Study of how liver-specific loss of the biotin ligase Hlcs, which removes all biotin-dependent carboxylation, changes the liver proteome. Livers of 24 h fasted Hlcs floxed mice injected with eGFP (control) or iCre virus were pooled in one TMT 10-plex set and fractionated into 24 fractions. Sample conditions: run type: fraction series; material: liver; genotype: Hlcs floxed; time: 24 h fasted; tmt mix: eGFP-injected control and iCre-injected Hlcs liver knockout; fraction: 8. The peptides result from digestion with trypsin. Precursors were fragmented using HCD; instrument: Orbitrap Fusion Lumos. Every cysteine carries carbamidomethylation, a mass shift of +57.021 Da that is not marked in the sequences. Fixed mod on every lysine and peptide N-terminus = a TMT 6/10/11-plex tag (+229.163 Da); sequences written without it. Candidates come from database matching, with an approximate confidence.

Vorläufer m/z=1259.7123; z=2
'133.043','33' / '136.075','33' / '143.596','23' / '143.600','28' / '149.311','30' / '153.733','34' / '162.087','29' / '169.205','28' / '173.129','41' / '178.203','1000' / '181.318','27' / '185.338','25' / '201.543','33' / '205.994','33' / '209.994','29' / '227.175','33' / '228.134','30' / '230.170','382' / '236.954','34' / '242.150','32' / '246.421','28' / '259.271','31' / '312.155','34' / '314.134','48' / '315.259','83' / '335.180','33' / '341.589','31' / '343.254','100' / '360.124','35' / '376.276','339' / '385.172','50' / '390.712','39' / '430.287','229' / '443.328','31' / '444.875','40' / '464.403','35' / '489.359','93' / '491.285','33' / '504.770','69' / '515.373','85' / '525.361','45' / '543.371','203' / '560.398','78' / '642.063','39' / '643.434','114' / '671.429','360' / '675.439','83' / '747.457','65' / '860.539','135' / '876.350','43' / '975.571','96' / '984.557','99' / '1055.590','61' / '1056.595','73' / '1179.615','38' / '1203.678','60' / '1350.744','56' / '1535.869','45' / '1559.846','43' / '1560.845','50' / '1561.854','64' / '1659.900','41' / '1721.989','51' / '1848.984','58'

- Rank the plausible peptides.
  LSLQPSEAIFLDDLGSNLK (99%)

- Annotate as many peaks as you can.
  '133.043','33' none / '136.075','33' none / '143.596','23' none / '143.600','28' none / '149.311','30' none / '153.733','34' none / '162.087','29' none / '169.205','28' none / '173.129','41' none / '178.203','1000' none / '181.318','27' none / '185.338','25' none / '201.543','33' none / '205.994','33' none / '209.994','29' none / '227.175','33' none / '228.134','30' none / '230.170','382' intact tag / '236.954','34' none / '242.150','32' none / '246.421','28' none / '259.271','31' none / '312.155','34' none / '314.134','48' int PSE / '315.259','83' a1+ / '335.180','33' none / '341.589','31' none / '343.254','100' b1+ / '360.124','35' none / '376.276','339' y1+ / '385.172','50' int PSEA / '390.712','39' none / '430.287','229' b2+ / '443.328','31' none / '444.875','40' none / '464.403','35' none / '489.359','93' y2+ / '491.285','33' none / '504.770','69' none / '515.373','85' a3+ / '525.361','45' b3-H2O+ / '543.371','203' b3+ / '560.398','78' none / '642.063','39' none / '643.434','114' a4+ / '671.429','360' b4+ / '675.439','83' none / '747.457','65' y5+ / '860.539','135' y6+ / '876.350','43' none / '975.571','96' y7+ / '984.557','99' b7+ / '1055.590','61' b8+ / '1056.595','73' b8+ M+1 / '1179.615','38' none / '1203.678','60' y9+ / '1350.744','56' y10+ / '1535.869','45' none / '1559.846','43' none / '1560.845','50' none / '1561.854','64' none / '1659.900','41' none / '1721.989','51' none / '1848.984','58' none

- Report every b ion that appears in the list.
  b1, b2, b3, b4, b7 and b8.

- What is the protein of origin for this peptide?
  Acyl-CoA dehydrogenase family member 10 (Acad10, Q8K370), residues 201 to 219.